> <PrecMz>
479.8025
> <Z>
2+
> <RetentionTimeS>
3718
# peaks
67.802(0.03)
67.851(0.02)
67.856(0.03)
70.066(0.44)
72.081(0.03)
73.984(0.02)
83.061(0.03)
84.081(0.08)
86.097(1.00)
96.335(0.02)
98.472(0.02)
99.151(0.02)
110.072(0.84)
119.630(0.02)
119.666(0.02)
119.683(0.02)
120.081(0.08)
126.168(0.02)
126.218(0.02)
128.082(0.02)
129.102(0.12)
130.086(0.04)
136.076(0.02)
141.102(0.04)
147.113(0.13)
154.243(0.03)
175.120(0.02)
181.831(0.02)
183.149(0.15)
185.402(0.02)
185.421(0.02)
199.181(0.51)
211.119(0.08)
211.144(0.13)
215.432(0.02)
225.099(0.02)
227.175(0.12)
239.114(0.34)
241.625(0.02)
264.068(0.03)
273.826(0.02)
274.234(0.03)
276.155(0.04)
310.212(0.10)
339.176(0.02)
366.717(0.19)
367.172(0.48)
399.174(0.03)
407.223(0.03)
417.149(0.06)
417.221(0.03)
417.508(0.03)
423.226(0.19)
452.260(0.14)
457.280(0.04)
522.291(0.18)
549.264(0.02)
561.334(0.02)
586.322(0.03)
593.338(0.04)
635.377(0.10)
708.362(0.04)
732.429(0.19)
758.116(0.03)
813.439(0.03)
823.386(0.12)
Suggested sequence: LLPLVFEK (99%)
PTMs: none; Elemental formula: C48H79N9O11; Mass error: +0.6 ppm; Share of listed intensity explained: 57%; Cleavages seen: 6 of 7; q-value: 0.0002; From protein: Scavenger receptor class B member 1 (emp, Q8IGY0); Residues: 374-381; Taxon: Drosophila melanogaster; Observed mass: 957.590 Da; Residues the ladder does not order: none
Fragment matches: {"147.113": "y1", "276.155": "y2", "423.226": "y3", "522.291": "y4", "635.377": "y5", "732.429": "y6", "366.717": "y6++", "227.175": "b2", "129.102": "y1-H2O", "130.086": "y1-NH3", "199.181": "a2", "183.149": "LP-CO internal", "211.144": "LP internal", "310.212": "PLV internal", "457.280": "PLVF internal", "586.322": "PLVFE internal", "70.066": "imm(P)", "72.081": "imm(V)", "84.081": "imm(K-NH3)", "86.097": "imm(L/I)", "120.081": "imm(F)"}

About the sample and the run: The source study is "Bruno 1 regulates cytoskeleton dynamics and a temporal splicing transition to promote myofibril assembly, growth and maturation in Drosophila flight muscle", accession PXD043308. Sample from Drosophila melanogaster. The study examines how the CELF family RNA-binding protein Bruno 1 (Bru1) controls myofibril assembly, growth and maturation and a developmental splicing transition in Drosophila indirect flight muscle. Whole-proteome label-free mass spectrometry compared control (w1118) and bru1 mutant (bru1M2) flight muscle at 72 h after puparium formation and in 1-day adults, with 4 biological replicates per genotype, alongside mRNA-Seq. Sample conditions: material: flight muscle. Protease used: trypsin. The instrument was Q Exactive HF, and the fragmentation method was HCD.